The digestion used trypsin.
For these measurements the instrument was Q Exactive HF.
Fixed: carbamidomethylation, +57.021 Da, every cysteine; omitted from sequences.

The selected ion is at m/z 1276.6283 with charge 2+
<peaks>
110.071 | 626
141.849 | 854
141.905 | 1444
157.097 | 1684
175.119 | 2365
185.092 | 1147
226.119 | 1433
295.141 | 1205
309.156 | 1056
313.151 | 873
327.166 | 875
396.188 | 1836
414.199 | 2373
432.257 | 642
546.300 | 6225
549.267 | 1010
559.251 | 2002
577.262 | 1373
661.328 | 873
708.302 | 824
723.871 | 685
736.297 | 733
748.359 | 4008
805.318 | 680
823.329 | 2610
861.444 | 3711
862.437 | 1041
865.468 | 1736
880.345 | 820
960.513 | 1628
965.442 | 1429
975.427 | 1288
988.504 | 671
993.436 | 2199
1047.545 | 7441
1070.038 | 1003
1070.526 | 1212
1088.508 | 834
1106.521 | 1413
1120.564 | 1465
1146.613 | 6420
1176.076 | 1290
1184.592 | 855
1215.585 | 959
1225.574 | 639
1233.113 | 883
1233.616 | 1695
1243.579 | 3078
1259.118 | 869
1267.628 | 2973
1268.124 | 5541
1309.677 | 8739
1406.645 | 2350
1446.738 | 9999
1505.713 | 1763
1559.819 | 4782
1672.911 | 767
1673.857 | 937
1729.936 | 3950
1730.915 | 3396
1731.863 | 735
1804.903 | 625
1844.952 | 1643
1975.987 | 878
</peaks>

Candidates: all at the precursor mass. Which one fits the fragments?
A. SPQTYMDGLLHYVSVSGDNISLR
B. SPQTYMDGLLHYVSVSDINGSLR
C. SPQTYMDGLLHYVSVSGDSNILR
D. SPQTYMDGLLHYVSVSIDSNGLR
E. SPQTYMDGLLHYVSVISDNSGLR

Pick E, SPQTYMDGLLHYVSVISDNSGLR. Matched b and y fragment ions: 31 for A, 33 for B, 31 for C, 33 for D and 36 for E.

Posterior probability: 0.99
Fragment assignments:
110.071 → imm(H)
157.097 → a2
175.119 → y1
185.092 → b2
226.119 → PQ internal
295.141 → b3-H2O
309.156 → PQT-H2O internal
313.151 → b3
327.166 → PQT internal
396.188 → b4-H2O
414.199 → b4
432.257 → y4
546.300 → y5
549.267 → a5
559.251 → b5-H2O
577.262 → b5
661.328 → y6
708.302 → b6
723.871 → y13^2
736.297 → PQTYMD internal
748.359 → y7
805.318 → b7-H2O
823.329 → b7
861.444 → y8
865.468 → y16^2
880.345 → b8
960.513 → y9
965.442 → a9
975.427 → b9-H2O
988.504 → y18^2
993.436 → b9
1047.545 → y10
1070.038 → y19^2
1088.508 → b10-H2O
1106.521 → b10
1120.564 → y20^2
1146.613 → y11
1176.076 → y21-NH3^2
1184.592 → y21^2
1215.585 → a11
1225.574 → b11-H2O
1233.113 → y22^2
1233.616 → y22^2 isotope
1243.579 → b11
1267.628 → precursor-H2O^2
1268.124 → precursor-NH3^2
1309.677 → y12
1406.645 → b12
1446.738 → y13
1505.713 → b13
1559.819 → y14
1672.911 → y15
1729.936 → y16
1804.903 → b16
1844.952 → y17
1975.987 → y18